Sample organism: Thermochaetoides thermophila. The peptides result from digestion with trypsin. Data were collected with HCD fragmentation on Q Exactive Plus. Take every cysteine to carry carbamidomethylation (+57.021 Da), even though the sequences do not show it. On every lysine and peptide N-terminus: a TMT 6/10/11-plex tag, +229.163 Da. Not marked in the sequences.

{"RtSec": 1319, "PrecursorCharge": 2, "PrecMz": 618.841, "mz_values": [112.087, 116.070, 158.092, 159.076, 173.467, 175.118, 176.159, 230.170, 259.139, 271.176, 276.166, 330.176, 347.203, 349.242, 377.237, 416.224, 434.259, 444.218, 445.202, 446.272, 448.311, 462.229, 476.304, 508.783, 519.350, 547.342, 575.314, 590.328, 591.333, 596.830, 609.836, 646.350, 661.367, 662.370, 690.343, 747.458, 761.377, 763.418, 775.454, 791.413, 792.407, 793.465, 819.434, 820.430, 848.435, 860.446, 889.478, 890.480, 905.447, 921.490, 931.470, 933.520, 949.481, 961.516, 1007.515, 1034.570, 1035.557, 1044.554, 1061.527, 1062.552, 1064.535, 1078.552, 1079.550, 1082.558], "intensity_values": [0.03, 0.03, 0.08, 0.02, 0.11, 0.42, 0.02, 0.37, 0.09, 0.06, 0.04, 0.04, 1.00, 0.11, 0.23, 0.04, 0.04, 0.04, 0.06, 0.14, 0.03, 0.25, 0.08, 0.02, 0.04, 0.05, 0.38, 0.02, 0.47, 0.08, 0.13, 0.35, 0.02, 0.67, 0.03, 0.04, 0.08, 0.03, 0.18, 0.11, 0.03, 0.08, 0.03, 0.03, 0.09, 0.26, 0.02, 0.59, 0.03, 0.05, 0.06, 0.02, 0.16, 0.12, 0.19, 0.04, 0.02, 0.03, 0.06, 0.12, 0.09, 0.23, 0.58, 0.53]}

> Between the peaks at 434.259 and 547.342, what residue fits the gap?
Difference 113.083, in line with leucine or isoleucine (L/I) (residue mass 113.084).

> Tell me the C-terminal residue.
It is arginine (R).

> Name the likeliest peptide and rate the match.
FGIDEGTLR - 99%

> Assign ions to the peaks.
112.087 [imm R-NH3]; 158.092 [y(1)-NH3]; 175.118 [y(1)]; 230.170 [cleaved tag]; 271.176 [y(2)-NH3]; 349.242 [a(1)]; 377.237 [b(1)]; 434.259 [b(2)]; 446.272 [y(4)]; 519.350 [a(3)]; 547.342 [b(3)]; 575.314 [y(5)]; 609.836 [p-H2O^2]; 662.370 [b(4)]; 690.343 [y(6)]; 763.418 [a(5)]; 791.413 [b(5)]; 848.435 [b(6)]; 860.446 [y(8)]; 921.490 [a(7)]; 931.470 [b(7)-H2O]; 949.481 [b(7)]; 1044.554 [b(8)-H2O]